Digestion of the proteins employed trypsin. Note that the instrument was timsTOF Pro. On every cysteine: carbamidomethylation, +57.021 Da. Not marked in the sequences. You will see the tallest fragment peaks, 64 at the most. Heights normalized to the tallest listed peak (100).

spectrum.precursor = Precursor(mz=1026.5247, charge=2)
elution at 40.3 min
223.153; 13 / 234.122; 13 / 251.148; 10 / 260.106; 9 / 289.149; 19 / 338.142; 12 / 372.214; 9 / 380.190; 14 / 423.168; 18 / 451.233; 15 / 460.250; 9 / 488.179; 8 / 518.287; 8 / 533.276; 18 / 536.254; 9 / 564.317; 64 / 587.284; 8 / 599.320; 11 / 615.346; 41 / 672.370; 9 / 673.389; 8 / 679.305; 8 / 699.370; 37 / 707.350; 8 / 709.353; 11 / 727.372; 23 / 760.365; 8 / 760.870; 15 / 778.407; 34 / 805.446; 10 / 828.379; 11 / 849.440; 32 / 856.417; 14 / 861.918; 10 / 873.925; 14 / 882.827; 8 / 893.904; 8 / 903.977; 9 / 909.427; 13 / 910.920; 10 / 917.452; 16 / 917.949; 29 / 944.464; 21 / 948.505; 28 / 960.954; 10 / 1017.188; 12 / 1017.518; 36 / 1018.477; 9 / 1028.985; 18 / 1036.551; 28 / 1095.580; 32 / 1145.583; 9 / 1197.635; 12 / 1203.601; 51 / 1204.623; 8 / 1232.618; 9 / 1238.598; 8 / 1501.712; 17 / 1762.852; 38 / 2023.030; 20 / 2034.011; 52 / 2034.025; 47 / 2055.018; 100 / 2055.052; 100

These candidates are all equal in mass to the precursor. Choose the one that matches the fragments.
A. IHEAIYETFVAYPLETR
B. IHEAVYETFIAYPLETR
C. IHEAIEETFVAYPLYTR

A, sequence IHEAIYETFVAYPLETR.

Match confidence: 99%
Fragment matches: [(223.15, "a2+"), (251.15, "b2+"), (338.14, "internal HEA"), (380.19, "b3+"), (451.23, "b4+"), (518.29, "y4+"), (564.32, "b5+"), (615.35, "y5+"), (709.35, "b6-H2O+"), (727.37, "b6+"), (778.41, "y6+"), (849.44, "y7+"), (856.42, "b7+"), (948.51, "y8+"), (1017.52, "parent-H2O++"), (1095.58, "y9+"), (1203.60, "b10+")]